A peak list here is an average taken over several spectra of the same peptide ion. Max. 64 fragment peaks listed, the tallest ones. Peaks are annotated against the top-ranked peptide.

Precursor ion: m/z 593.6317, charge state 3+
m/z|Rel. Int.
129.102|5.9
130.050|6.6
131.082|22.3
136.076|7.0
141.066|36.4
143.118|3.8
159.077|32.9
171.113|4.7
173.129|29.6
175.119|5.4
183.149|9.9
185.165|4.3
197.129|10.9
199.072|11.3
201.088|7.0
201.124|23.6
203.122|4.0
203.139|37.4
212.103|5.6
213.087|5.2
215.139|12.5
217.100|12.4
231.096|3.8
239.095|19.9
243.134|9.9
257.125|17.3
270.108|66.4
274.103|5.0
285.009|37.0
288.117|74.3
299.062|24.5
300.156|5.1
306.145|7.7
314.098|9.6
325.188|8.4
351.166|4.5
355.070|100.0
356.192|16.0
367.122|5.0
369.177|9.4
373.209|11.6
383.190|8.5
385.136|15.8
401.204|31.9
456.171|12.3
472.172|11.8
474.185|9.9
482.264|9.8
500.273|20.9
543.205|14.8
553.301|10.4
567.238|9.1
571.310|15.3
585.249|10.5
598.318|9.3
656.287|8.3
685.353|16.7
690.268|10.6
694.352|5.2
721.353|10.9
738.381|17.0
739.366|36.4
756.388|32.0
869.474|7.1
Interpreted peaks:
ion	m/z
y2 +IA	203.139
b2 +GT	159.077
b3 +E	288.117
b4 +I	401.204
b5 +V	500.273
b6 +A	571.310
b7 +N	685.353
b8 +A	756.388
b9 +I	869.474
b2-H2O	141.066
b3-H2O	270.108
b4-H2O	383.190
b5-H2O	482.264
b6-H2O	553.301
b8-H2O	738.381
b8-NH3	739.366
a2	131.082
a4	373.209
internal VA-CO	143.118
internal VA	171.113
internal SI-CO	173.129
internal EA	201.088
internal SI	201.124
internal TE-H2O	213.087
internal EI-CO	215.139
internal TE	231.096
internal EI	243.134
internal ANA	257.125
internal ADS	274.103
internal IAD	300.156
internal AFS	306.145
internal VANA	356.192
Leading candidate: GTEIVANAIADSEAFSIA
Match probability: 0.99
Modifications: none
Molecular formula: C77H123N19O29
Explained intensity: 60%
Order not fixed by the main ion series: G1-T2, A10-S16, I17-A18

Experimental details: Organism(s): Escherichia coli. Fragmented by HCD.